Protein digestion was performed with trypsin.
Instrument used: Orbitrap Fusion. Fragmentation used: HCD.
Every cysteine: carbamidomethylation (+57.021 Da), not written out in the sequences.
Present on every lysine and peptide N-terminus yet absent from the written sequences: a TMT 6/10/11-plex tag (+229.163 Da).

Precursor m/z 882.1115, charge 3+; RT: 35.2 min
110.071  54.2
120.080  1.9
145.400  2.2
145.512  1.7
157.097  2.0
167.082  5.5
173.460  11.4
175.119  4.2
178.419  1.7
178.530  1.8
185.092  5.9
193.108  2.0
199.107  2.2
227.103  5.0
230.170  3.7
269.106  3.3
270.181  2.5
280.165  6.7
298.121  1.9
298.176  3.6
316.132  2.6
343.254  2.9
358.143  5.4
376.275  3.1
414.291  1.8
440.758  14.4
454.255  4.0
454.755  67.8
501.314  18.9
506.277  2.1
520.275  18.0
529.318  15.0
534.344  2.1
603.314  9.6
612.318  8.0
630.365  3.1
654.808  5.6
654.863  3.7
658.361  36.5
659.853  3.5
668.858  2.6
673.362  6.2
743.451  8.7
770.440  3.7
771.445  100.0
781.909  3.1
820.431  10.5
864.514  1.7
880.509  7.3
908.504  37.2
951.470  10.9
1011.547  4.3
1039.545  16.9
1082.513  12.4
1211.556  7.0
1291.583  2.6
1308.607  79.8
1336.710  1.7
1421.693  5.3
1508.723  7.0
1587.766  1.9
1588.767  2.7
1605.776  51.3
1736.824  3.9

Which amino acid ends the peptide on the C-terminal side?
Arginine, R.

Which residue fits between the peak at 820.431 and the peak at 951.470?
Gap: 131.039 | Match: methionine (M) | Residue mass: 131.040

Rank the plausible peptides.
LADELHMPSLPEMMFGDNVLR, very high

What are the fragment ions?
175.12 [y1] | 501.31 [y4] | 673.36 [y6] | 820.43 [y7] | 951.47 [y8] | 1082.51 [y9] | 1211.56 [y10] | 1308.61 [y11] | 654.81 [y11²⁺] | 1421.69 [y12] | 1508.72 [y13] | 1605.78 [y14] | 1736.82 [y15] | 343.25 [b1] | 414.29 [b2] | 529.32 [b3] | 658.36 [b4] | 771.45 [b5] | 908.50 [b6] | 454.76 [b6²⁺] | 1039.55 [b7] | 520.28 [b7²⁺] | 612.32 [b9²⁺] | 1336.71 [b10] | 668.86 [b10²⁺] | 781.91 [b12²⁺] | 1291.58 [y11-NH3] | 1587.77 [y14-H2O] | 603.31 [b9-H2O²⁺] | 659.85 [b10-H2O²⁺] | 630.37 [a4] | 743.45 [a5] | 880.51 [a6] | 1011.55 [a7] | 157.10 [int PS-CO] | 167.08 [int PS-H2O] | 185.09 [int PS] | 199.11 [int PE-CO] | 227.10 [int PE] | 269.11 [int HM] | 280.17 [int PSL-H2O] | 298.12 [int MPS-H2O] | 298.18 [int PSL] | 316.13 [int MPS] | 358.14 [int PEM] | 110.07 [imm H] | 120.08 [imm F] | 230.17 [tag ion] | 1588.77 [y14-H2O M+1]

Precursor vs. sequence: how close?
Calculation gives m/z 882.1093, hence an error of +2.4 ppm.

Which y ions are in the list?
y1, y4, y6, y7, y8, y9, y10, y11, y12, y13, y14 and y15.

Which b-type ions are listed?
b1, b2, b3, b4, b5, b6, b7, b9, b10 and b12.